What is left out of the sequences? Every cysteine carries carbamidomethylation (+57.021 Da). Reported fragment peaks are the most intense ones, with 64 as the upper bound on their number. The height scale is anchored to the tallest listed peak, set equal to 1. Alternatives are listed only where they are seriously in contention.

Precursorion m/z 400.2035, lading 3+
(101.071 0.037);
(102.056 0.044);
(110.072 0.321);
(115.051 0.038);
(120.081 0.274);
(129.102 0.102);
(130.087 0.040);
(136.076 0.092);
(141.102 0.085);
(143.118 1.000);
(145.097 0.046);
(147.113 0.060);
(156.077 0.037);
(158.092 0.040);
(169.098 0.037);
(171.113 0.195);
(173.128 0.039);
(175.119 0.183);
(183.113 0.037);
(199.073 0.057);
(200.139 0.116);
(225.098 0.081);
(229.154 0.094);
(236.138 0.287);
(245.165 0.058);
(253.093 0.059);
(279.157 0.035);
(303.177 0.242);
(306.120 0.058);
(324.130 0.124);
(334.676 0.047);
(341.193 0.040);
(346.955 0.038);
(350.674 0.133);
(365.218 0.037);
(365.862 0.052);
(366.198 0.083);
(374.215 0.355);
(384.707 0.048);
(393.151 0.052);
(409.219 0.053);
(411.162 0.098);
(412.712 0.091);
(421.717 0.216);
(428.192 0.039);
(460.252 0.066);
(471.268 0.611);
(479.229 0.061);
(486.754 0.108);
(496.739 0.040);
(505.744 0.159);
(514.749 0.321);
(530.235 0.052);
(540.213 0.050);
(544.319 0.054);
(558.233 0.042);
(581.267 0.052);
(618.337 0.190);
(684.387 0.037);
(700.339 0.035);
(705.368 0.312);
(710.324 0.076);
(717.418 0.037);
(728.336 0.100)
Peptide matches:
- GLADHSFPAGAR, probability 99%
Mods: none
Molecular formula: C52H79N17O16
Error: -0.3 ppm
Matched intensity: 73%
Protein match: Rho GTPase-activating protein SYDE2 (SYDE2, Q5VT97)
Position in protein: 16-27
Protein's organism: Homo sapiens
Precursor neutral mass: 1197.589 Da
Fragment ions: 110.072 is immonium H, 120.081 is immonium F, 141.102 is PA-CO internal, 143.118 is a2, 158.092 is y1-NH3, 169.098 is PA internal, 171.113 is b2, 175.119 is y1, 225.098 is HS internal, 236.138 is y5^2, 253.093 is DH internal, 303.177 is y3, 324.130 is ADH internal, 374.215 is y4, 411.162 is ADHS internal, 412.712 is y8-H2O^2, 421.717 is y8^2, 471.268 is y5, 479.229 is y9^2, 505.744 is y10-H2O^2, 514.749 is y10^2, 581.267 is b6, 618.337 is y6, 700.339 is a7, 705.368 is y7, 710.324 is b7-H2O, 728.336 is b7

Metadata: Organism: Homo sapiens. The sample: extract: K-GG peptide immunoprecipitation; treatment: none. The digestion used trypsin. The method of fragmentation was HCD.